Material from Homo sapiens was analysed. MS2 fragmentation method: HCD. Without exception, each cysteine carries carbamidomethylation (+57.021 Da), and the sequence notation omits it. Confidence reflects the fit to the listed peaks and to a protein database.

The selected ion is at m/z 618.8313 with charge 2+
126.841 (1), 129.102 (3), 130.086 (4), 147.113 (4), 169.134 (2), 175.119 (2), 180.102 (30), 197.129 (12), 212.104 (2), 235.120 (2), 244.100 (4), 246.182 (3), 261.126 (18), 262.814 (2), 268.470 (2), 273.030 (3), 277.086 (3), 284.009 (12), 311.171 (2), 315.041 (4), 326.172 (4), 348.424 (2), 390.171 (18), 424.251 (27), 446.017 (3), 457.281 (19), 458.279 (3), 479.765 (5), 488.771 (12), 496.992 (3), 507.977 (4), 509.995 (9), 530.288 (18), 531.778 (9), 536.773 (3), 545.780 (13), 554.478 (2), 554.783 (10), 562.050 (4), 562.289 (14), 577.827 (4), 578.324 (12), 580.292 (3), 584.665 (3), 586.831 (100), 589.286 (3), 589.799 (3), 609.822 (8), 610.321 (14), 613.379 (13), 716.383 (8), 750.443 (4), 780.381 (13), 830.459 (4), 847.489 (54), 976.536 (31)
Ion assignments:
147.11	y1+
246.18	y2+
457.28	y4+
613.38	y5+
750.44	y6+
847.49	y7+
424.25	y7++
976.54	y8+
488.77	y8++
562.29	y9++
261.13	b2+
390.17	b3+
780.38	b6+
545.78	b9++
129.10	y1-H2O+
130.09	y1-NH3+
830.46	y7-NH3+
479.77	y8-H2O++
530.29	y9-CH4SO++
197.13	b2-CH4SO+
326.17	b3-CH4SO+
716.38	b6-CH4SO+
536.77	b9-H2O++
586.83	prec-CH4SO++
609.82	prec-H2O++
610.32	prec-NH3++
212.10	internal-PN
235.12	internal-PH
277.09	internal-M[Oxidation]E
311.17	internal-PNV
Possible sequences:
* IM[Oxidation]EPHRPNVK (0.99)
Elemental formula: C53H89N17O15S | Theoretical neutral mass: 1235.6445 Da | Precursor error: +2.9 ppm | Explained intensity: 76% | Precursor neutral mass: 1235.648 Da